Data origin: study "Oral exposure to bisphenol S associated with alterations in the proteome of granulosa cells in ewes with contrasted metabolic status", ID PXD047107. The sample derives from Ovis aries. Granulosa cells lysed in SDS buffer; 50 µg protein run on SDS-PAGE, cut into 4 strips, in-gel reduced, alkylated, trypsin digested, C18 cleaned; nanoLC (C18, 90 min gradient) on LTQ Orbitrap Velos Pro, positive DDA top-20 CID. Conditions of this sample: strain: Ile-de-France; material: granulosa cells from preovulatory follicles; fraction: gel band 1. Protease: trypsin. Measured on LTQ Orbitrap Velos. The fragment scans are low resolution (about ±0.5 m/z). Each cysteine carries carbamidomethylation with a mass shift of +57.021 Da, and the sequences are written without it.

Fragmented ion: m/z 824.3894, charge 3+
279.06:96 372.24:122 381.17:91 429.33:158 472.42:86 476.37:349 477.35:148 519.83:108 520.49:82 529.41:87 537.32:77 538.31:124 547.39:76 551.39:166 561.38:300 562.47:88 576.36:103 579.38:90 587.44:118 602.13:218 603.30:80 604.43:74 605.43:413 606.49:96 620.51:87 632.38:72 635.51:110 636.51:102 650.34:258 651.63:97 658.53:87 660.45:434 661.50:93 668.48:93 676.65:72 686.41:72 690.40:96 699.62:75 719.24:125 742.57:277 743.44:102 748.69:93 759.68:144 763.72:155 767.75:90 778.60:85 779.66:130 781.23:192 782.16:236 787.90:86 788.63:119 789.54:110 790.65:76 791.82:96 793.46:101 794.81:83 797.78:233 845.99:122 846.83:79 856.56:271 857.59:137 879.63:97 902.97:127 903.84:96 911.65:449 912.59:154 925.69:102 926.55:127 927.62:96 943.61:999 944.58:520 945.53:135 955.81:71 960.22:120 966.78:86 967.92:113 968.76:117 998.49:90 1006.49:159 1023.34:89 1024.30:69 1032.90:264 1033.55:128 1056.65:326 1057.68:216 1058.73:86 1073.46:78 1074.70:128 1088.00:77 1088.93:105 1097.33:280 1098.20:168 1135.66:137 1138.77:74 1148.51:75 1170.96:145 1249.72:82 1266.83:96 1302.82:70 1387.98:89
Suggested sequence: MM[+15.9949]EEIMKYETLISNHESTIR
Match confidence: toss-up
Also possible: M[+15.9949]MEEIMKYETLISNHESTIR - toss-up
Same sequence; the site is what is uncertain.
Fragment annotation, taking the likeliest candidate: 476.37 -> y4 | 477.35 -> y4+i | 537.32 -> b4 | 587.44 -> y5-H2O | 605.43 -> y5 | 606.49 -> y5+i | 632.38 -> b5-H2O | 650.34 -> b5 | 699.62 -> b11-H2O^2 | 742.57 -> y6 | 743.44 -> y6+i | 782.16 -> y13^2 | 845.99 -> y14^2 | 856.56 -> y7 | 857.59 -> y7+i | 911.65 -> y15^2 | 926.55 -> y8-NH3 | 927.62 -> y8-NH3+i | 943.61 -> y8 | 944.58 -> y8+i | 998.49 -> b16^2 | 1056.65 -> y9 | 1057.68 -> y9+i | 1097.33 -> y18^2 | 1170.96 -> y19^2 | 1302.82 -> b10